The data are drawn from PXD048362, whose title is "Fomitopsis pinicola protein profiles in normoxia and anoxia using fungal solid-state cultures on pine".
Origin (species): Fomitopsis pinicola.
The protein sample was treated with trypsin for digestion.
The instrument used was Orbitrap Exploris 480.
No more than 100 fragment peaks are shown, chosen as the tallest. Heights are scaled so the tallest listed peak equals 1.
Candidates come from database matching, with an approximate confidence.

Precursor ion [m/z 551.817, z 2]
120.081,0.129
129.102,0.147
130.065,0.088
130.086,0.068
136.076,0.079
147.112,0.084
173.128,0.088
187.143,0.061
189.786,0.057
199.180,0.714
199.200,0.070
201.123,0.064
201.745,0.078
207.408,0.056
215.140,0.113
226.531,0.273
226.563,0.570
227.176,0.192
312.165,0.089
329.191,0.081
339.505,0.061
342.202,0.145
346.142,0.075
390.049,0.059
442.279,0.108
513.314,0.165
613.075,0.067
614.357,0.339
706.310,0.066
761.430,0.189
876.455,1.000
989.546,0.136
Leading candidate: LLDFTAIGPR
ID confidence: secure, 99%
Calculated mass: 1101.6182 Da
Fragment matches: 120.081 is immonium F, 199.180 is a2, 227.176 is b2, 312.165 is y3-NH3, 329.191 is y3, 342.202 is b3, 442.279 is y4, 513.314 is y5, 614.357 is y6, 761.430 is y7, 876.455 is y8, 989.546 is y9